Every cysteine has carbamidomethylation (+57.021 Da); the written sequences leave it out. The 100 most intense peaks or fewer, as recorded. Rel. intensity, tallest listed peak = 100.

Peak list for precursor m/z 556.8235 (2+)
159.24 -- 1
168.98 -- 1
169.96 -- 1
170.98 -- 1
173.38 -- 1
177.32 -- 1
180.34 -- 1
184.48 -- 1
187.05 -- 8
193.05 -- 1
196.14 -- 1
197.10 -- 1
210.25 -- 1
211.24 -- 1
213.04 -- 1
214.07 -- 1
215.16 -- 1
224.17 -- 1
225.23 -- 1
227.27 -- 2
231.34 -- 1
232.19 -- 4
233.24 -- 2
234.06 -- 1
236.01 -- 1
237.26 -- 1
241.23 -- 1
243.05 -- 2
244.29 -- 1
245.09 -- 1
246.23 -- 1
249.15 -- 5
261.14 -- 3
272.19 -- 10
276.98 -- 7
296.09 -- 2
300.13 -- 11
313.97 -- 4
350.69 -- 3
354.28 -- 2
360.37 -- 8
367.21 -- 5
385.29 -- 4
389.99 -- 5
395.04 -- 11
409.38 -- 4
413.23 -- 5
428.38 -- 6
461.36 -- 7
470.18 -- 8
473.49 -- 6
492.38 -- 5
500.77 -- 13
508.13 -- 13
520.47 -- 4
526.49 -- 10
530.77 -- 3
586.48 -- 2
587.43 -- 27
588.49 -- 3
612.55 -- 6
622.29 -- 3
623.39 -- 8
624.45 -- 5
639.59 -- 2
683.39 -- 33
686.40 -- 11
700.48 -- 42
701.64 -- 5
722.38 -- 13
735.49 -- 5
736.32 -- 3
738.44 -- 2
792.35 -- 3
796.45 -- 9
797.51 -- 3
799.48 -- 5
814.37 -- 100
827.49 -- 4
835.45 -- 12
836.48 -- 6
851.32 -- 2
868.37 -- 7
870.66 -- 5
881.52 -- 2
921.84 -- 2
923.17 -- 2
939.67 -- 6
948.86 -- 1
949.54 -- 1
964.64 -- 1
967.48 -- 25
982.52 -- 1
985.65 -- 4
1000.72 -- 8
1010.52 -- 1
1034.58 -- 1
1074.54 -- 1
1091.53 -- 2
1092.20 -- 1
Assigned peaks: y2 +GR = 232.19; y3 +Q = 360.37; y4 +L = 473.49; y5 +N = 587.43; y6 +I = 700.48; y8 +AV = 870.66; b4 = 413.23; b5 +I = 526.49; b6-NH3 = 623.39; b7-H2O = 735.49; a4 = 385.29; a6 = 612.55; y5 M+1 = 588.49; y6 M+1 = 701.64; b7-H2O M+1 = 736.32
Putative peptide: ELAVINLQGR
How sure: very strong, 99%
Modifications: none
Chemical formula: C48H85N15O15
Backbone bonds with an ion: 6 of 9
Species: Bacillus subtilis
Residues the ladder does not order: E1-L2, A3-V4, G9-R10

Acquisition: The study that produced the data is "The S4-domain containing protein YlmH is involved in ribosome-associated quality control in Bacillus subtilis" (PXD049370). The specimen is from Bacillus subtilis subsp. subtilis str. 168. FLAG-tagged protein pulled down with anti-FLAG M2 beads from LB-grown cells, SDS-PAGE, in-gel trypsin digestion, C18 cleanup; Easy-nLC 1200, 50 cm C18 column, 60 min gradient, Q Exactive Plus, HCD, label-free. The sample: strain: 168; material: cells; medium: LB; extract: anti-FLAG affinity pull-down, in-gel tryptic digest. For digestion, trypsin was used. For these measurements the instrument was Q Exactive Plus. Fragment m/z values are accurate only to about 0.5.